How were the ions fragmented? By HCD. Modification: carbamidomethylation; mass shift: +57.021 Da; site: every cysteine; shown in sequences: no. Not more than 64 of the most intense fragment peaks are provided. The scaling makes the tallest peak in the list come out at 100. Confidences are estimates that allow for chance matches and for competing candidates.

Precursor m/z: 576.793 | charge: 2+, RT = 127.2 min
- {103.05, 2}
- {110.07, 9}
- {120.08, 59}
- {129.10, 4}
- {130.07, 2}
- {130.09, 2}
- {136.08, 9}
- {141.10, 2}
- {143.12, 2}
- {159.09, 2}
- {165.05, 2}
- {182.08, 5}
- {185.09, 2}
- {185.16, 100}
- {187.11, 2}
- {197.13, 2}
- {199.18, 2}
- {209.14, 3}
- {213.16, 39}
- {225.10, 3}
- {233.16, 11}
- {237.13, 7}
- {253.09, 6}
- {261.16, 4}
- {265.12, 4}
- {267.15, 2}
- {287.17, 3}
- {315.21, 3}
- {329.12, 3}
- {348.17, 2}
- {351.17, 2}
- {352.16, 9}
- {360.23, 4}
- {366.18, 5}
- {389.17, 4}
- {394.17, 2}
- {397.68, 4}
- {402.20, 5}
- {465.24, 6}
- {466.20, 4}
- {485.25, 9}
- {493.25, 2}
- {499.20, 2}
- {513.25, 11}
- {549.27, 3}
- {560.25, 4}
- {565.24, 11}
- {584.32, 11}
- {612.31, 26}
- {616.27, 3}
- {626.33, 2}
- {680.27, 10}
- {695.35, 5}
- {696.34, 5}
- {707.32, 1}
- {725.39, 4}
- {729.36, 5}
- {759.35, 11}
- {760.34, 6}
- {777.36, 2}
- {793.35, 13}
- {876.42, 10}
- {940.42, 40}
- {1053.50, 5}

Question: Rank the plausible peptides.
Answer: {"VLFLDHVM(+15.99)Y": "99%"}

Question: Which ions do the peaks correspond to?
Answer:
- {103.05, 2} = ?
- {110.07, 9} = immonium H
- {120.08, 59} = immonium F
- {129.10, 4} = ?
- {130.07, 2} = ?
- {130.09, 2} = ?
- {136.08, 9} = immonium Y
- {141.10, 2} = ?
- {143.12, 2} = ?
- {159.09, 2} = ?
- {165.05, 2} = ?
- {182.08, 5} = y1
- {185.09, 2} = ?
- {185.16, 100} = a2
- {187.11, 2} = ?
- {197.13, 2} = ?
- {199.18, 2} = ?
- {209.14, 3} = internal-HV-CO
- {213.16, 39} = b2
- {225.10, 3} = internal-DH-CO
- {233.16, 11} = internal-LF-CO
- {237.13, 7} = internal-HV
- {253.09, 6} = internal-DH
- {261.16, 4} = internal-LF
- {265.12, 4} = y2-CH4SO
- {267.15, 2} = ?
- {287.17, 3} = ?
- {315.21, 3} = ?
- {329.12, 3} = y2
- {348.17, 2} = ?
- {351.17, 2} = ?
- {352.16, 9} = internal-DHV
- {360.23, 4} = b3
- {366.18, 5} = internal-LDH
- {389.17, 4} = ?
- {394.17, 2} = ?
- {397.68, 4} = ?
- {402.20, 5} = ?
- {465.24, 6} = internal-LDHV
- {466.20, 4} = ?
- {485.25, 9} = ?
- {493.25, 2} = ?
- {499.20, 2} = internal-DHVM(+15.99)
- {513.25, 11} = internal-FLDH
- {549.27, 3} = ?
- {560.25, 4} = ?
- {565.24, 11} = y4
- {584.32, 11} = ?
- {612.31, 26} = ?
- {616.27, 3} = y5-CH4SO
- {626.33, 2} = ?
- {680.27, 10} = y5
- {695.35, 5} = ?
- {696.34, 5} = ?
- {707.32, 1} = ?
- {725.39, 4} = b6
- {729.36, 5} = y6-CH4SO
- {759.35, 11} = ?
- {760.34, 6} = ?
- {777.36, 2} = ?
- {793.35, 13} = y6
- {876.42, 10} = y7-CH4SO
- {940.42, 40} = y7
- {1053.50, 5} = y8

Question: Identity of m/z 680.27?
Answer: Identity of m/z 680.27: y5 - the last 5 residues (DHVMY), charge 1+.

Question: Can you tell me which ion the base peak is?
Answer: Ion: a2. m/z: 185.16. Corresponds to the first 2 residues (VL), charge 1+, minus CO.

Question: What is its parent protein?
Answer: DNA-binding protein Ikaros (IKZF1, Q13422), residues 469 to 477; it is shared, with other genes numbering 1.